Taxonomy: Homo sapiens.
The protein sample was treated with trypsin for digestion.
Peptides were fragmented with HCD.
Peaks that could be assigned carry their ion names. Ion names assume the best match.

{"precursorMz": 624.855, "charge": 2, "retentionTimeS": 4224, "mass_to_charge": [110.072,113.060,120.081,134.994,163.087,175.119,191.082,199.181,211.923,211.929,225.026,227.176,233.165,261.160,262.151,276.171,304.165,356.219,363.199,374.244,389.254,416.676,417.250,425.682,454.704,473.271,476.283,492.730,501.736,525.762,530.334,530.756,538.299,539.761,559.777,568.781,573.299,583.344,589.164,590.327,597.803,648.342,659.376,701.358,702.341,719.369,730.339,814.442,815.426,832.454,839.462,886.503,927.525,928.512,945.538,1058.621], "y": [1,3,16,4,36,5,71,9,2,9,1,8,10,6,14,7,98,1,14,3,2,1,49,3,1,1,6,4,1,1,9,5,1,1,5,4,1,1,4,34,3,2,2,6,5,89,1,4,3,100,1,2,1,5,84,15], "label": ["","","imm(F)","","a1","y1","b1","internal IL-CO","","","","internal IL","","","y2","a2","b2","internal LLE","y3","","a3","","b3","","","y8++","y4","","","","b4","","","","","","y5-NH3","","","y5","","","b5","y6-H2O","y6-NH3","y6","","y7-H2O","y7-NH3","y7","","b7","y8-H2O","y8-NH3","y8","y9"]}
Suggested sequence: [Carbamyl]-FILLENLTSR - confident
PTMs: carbamylation on the N-terminus
Chemical formula: C56H93N15O17
Calculated mass: 1247.6874 Da
Bonds covered: 9 of 9
From protein: Inositol hexakisphosphate kinase 2 (IP6K2, Q9UHH9)
Residues: 203-212
Organism: Homo sapiens
Precursor neutral mass: 1247.695 Da